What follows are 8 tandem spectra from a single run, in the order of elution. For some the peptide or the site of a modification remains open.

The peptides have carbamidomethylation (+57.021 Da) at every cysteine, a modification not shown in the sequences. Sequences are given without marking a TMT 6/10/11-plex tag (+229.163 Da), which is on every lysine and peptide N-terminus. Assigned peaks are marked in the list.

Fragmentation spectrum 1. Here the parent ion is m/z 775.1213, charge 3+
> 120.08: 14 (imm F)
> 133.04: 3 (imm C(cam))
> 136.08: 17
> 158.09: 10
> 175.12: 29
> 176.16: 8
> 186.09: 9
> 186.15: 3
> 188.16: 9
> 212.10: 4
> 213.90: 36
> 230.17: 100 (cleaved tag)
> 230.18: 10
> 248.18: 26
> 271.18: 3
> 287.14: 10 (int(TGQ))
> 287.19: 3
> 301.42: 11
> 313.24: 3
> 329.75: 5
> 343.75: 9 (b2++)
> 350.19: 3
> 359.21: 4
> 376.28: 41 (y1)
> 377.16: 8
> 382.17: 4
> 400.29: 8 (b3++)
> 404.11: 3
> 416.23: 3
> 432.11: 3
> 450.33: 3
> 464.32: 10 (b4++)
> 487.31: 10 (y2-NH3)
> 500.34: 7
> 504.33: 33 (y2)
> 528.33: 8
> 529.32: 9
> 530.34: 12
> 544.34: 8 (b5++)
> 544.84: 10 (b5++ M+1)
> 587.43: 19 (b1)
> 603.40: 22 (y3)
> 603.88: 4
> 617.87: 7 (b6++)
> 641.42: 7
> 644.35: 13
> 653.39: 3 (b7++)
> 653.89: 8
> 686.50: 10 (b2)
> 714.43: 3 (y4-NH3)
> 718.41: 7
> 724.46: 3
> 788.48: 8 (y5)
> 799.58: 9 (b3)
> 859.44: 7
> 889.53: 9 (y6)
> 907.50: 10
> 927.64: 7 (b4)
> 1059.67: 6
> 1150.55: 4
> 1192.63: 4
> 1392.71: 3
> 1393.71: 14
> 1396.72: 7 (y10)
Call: KVIQCFAETGQVQK
Posterior probability: 99%
Close rivals: none close
Explained intensity: 51%; Bonds covered: 12 of 13; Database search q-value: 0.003; Measured neutral mass: 2322.342 Da; Termini: one end was not made by the enzyme

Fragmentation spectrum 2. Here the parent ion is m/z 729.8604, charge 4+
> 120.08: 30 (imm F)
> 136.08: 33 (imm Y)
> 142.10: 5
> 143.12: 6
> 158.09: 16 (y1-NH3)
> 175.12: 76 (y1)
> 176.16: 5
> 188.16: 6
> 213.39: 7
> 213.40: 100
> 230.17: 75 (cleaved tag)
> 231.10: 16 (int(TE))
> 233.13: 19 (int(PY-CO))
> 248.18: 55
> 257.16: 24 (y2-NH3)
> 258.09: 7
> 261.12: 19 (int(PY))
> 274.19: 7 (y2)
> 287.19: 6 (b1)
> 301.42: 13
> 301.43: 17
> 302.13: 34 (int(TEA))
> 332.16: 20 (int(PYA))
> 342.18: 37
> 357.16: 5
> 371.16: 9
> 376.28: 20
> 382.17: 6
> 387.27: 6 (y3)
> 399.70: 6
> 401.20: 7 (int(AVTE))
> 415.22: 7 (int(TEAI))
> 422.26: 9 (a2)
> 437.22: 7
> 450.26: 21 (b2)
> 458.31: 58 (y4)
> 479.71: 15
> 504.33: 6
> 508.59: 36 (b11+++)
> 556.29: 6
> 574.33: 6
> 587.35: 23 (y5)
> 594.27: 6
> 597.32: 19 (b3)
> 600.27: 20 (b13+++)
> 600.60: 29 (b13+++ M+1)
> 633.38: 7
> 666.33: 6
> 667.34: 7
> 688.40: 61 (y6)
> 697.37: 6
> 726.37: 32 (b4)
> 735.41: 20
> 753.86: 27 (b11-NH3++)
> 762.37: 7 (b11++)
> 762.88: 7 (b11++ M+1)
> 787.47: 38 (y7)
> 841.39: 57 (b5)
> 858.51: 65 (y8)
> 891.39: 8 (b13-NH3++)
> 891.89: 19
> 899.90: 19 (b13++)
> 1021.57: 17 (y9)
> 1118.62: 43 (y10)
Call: GYFEDR[+0.9840]RPSANCDPYAVTEAIVR
Posterior probability: 50%
Close rivals: GYFEDRR[+0.9840]PSANCDPYAVTEAIVR [30%]; GYFEDRRPSAN[+0.9840]CDPYAVTEAIVR [15%]
Measured neutral mass: 2915.412 Da

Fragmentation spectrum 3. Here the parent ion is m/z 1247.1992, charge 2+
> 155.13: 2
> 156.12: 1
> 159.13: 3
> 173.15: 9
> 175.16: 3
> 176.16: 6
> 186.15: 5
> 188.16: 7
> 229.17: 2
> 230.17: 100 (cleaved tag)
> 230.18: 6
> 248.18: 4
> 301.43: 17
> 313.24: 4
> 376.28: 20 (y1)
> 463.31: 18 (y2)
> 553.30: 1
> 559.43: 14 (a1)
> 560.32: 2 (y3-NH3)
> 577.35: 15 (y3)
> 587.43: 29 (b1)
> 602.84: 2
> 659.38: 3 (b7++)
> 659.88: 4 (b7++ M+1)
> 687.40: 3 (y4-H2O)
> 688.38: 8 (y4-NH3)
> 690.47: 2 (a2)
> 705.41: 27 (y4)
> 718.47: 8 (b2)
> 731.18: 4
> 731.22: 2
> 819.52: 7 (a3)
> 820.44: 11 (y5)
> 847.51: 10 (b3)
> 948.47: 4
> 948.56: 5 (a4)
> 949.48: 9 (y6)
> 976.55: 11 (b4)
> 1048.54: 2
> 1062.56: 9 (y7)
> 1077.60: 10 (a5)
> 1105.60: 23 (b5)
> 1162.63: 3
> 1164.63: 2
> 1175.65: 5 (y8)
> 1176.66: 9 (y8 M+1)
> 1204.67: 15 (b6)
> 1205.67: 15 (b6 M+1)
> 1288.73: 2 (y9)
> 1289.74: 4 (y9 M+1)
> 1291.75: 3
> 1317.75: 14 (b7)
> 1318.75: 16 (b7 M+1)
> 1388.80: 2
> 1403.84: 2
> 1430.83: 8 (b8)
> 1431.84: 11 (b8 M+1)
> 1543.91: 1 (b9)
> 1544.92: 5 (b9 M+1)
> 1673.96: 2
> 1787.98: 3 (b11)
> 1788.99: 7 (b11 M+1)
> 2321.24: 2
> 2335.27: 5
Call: KMEEEVLLLEDQNSK at M+1
Posterior probability: 99%
Close rivals: none close
Explained intensity: 81%; Bonds covered: 14 of 14; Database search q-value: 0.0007; Organism: Mus musculus; Measured neutral mass: 2492.384 Da (M+1 peak)

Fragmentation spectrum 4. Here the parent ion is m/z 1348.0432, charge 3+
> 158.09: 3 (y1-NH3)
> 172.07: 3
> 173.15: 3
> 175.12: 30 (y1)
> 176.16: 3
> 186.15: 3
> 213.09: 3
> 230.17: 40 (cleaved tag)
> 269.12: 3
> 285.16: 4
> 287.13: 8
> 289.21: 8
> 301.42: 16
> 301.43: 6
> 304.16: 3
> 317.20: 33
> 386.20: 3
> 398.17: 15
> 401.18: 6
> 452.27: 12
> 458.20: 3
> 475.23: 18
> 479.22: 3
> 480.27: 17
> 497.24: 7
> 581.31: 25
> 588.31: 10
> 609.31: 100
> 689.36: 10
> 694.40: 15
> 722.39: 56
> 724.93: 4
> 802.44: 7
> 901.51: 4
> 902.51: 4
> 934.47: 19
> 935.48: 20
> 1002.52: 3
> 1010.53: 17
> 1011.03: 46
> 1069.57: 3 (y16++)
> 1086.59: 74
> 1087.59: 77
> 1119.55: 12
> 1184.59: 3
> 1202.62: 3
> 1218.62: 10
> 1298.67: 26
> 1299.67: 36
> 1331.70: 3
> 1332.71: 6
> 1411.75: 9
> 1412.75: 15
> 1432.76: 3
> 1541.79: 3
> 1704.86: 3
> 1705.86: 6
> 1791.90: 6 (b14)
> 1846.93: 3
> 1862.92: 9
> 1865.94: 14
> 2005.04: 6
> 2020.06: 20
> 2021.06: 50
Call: VFTYFM[+15.9949]VGASAVCIILTICEICYLIFHRIMR
Posterior probability: 30%
Close rivals: another sequence or form [70%]
Measured neutral mass: 4041.108 Da

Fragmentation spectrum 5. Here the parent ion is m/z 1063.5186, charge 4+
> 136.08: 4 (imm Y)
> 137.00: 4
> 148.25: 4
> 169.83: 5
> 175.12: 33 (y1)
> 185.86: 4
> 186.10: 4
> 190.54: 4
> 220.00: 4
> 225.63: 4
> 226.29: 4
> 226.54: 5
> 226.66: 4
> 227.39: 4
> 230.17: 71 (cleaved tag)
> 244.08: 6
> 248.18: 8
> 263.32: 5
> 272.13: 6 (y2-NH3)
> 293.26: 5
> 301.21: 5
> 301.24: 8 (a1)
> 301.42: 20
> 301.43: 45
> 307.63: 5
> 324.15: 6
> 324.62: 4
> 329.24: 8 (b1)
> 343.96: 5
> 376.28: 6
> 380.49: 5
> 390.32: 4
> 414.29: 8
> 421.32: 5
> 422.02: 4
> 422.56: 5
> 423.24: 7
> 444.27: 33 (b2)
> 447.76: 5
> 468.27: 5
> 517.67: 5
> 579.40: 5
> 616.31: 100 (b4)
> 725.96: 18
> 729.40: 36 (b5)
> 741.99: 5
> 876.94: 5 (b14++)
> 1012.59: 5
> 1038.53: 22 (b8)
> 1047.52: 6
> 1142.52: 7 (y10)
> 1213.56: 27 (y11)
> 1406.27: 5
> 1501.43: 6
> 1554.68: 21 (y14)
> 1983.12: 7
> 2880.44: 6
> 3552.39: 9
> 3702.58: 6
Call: VDGDLPPDSRLENN[+0.9840]M[+15.9949]LMLPSVRPEDAGTYVCTATNR at M+1
Posterior probability: 40%
Close rivals: VDGDLPPDSRLEN[+0.9840]NM[+15.9949]LMLPSVRPEDAGTYVCTATNR at M+1 [25%]; VDGDLPPDSRLENNM[+15.9949]LMLPSVRPEDAGTYVCTATNR at M+2 [10%]; VDGDLPPDSRLENNMLM[+15.9949]LPSVRPEDAGTYVCTATNR at M+2 [10%]; another sequence or form [15%]
Organism: Mus musculus; Measured neutral mass: 4250.045 Da (M+1 peak)

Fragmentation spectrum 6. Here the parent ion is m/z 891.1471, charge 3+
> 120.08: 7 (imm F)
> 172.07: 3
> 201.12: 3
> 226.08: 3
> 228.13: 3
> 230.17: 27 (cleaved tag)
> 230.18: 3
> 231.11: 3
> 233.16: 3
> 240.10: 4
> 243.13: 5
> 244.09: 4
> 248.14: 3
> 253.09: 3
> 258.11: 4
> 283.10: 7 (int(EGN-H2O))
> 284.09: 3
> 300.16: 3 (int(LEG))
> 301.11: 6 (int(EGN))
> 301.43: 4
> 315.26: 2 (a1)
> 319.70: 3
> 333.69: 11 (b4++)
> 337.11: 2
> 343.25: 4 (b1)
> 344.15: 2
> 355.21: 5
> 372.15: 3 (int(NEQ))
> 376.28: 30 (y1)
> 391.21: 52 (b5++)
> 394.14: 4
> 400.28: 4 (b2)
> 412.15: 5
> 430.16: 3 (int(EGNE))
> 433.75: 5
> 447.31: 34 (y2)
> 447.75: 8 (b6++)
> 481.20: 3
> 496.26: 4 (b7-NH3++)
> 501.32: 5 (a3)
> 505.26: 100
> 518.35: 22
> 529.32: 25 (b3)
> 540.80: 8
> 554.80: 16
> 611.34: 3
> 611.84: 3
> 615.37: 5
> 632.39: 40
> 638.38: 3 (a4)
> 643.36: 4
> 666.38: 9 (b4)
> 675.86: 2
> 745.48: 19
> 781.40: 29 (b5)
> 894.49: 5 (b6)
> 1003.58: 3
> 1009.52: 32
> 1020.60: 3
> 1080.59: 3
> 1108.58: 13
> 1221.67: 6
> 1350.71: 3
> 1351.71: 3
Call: LGEHN[+0.9840]INVLEGNEQFVNSAK
Posterior probability: 80%
Close rivals: another sequence or form [20%]
Measured neutral mass: 2670.419 Da

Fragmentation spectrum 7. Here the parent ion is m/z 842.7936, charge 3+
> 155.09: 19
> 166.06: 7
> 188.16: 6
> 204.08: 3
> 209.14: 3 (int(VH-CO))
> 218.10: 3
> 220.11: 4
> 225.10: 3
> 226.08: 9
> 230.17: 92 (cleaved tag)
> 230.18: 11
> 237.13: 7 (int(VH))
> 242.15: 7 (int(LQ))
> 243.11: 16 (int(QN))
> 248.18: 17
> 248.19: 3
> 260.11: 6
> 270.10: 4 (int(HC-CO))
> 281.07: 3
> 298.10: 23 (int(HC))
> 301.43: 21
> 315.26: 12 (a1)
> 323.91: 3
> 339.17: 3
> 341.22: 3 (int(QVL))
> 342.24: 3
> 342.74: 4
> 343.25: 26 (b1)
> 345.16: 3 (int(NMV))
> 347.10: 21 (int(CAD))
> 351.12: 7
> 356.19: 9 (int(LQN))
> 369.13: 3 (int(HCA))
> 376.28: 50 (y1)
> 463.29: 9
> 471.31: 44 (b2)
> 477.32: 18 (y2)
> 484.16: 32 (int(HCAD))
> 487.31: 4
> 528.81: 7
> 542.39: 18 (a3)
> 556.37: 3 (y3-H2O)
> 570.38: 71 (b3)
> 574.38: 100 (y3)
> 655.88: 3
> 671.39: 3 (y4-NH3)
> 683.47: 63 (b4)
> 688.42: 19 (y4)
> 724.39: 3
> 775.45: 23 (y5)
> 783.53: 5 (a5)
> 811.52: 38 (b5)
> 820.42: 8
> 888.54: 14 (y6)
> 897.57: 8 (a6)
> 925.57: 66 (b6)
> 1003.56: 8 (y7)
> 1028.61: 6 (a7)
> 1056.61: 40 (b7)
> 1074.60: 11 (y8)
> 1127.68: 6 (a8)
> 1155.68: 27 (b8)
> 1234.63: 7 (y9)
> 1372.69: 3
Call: IQVLQNMVHCADLSNPTK
Posterior probability: 99%
Close rivals: none close
Explained intensity: 84%; Bonds covered: 17 of 17; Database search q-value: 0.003; Organism: Mus musculus; Measured neutral mass: 2525.359 Da

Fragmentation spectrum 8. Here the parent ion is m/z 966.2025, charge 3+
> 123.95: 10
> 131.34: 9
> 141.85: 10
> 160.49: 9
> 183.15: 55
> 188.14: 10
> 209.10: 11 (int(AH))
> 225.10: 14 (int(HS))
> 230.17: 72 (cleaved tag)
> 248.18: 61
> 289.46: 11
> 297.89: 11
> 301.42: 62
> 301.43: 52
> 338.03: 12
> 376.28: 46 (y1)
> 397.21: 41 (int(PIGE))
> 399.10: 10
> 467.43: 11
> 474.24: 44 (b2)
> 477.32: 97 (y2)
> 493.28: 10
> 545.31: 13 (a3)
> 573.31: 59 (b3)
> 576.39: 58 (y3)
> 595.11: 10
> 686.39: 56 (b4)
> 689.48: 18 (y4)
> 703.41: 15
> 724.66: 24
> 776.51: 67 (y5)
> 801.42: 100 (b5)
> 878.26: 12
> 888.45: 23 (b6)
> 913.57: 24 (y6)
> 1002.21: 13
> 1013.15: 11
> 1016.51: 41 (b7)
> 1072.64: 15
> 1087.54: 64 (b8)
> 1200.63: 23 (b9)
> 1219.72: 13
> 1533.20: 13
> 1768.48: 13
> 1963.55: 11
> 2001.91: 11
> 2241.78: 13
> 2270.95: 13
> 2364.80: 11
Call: EDVLDSQALPIGELDSAHSIVTK at M+1
Posterior probability: 99%
Close rivals: none close
Explained intensity: 62%; Bonds covered: 14 of 22; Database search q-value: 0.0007; Organism: Mus musculus; Measured neutral mass: 2895.586 Da (M+1 peak)

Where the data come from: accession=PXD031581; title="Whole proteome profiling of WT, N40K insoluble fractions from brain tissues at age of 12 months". The specimen is from Mus musculus. Hippocampus extracted with RIPA; insoluble pellet in 8 M urea/2% SDS, in-gel digestion, TMT labeling, basic pH RP-HPLC into 80 fractions, 2.5 h C18 nanoLC gradient, Q Exactive HF data-dependent MS/MS. The sample: run type: fraction series; material: hippocampus; time: 12 months of age; extract: RIPA-insoluble fraction (8 M urea, 2% SDS); tmt mix: wild type and N40K transgenic; fraction: 36. The sample was digested using trypsin. Which instrument and fragmentation? Q Exactive HF and HCD.